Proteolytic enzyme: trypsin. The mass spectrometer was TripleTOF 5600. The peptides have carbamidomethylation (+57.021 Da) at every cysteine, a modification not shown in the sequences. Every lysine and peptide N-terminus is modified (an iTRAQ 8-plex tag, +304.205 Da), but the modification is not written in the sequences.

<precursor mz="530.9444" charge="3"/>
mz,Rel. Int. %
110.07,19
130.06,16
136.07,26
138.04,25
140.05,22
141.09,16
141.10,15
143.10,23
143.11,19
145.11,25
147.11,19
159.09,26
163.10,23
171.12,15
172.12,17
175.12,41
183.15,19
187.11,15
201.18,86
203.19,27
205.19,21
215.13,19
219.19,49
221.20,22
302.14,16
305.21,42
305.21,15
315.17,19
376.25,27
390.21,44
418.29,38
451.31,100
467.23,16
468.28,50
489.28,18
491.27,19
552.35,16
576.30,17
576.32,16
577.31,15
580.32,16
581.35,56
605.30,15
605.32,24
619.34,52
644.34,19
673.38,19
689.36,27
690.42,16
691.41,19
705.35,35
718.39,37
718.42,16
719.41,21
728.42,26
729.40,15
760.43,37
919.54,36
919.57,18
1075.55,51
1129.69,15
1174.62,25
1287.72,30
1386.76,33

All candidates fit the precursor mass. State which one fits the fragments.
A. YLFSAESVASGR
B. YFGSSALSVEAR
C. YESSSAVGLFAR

A
Matched ions (b and y): 7 for A, 2 for B and 2 for C.

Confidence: secure
Peak annotations:
imm Y: 136.07
y1: 175.12
y3-NH3: 302.14
whole tag: 305.21
y4: 390.21
b1: 468.28
y5: 489.28
y6: 576.30
b2: 581.35
y7: 705.35
b3: 728.42